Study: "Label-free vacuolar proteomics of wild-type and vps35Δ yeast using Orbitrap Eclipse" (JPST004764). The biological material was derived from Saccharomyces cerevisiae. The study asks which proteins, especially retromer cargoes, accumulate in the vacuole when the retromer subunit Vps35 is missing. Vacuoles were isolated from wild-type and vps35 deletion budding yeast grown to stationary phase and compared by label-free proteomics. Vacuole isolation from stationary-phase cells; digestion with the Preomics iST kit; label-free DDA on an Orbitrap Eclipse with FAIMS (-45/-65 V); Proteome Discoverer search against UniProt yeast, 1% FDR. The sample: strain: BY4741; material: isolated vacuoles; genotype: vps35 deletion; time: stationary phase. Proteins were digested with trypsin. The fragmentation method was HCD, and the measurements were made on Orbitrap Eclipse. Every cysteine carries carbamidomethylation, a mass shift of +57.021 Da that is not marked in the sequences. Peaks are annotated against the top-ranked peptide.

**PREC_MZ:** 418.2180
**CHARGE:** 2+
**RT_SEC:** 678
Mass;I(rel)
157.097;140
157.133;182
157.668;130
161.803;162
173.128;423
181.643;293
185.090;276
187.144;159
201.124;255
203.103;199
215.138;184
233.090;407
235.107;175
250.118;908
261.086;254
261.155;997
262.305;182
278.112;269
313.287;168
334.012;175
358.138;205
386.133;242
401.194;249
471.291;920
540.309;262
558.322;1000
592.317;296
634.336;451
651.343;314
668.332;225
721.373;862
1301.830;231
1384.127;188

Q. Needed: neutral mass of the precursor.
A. 834.421 Da, found by subtracting 1.00728 from the m/z and multiplying the difference by 2.

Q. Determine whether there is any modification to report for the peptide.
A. No modifications to list.

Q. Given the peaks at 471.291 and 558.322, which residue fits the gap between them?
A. That is a gap of 87.031, so it matches serine (S) (residue mass 87.032).

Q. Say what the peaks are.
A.
y2	261.16
y4	471.29
y5	558.32
b2	278.11
y5-H2O	540.31
b2-NH3	261.09
a2	250.12
int(SP-CO)	157.10
int(SP)	185.09

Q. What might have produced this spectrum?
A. NYSPINK [85%]; alternatively another sequence or form [15%]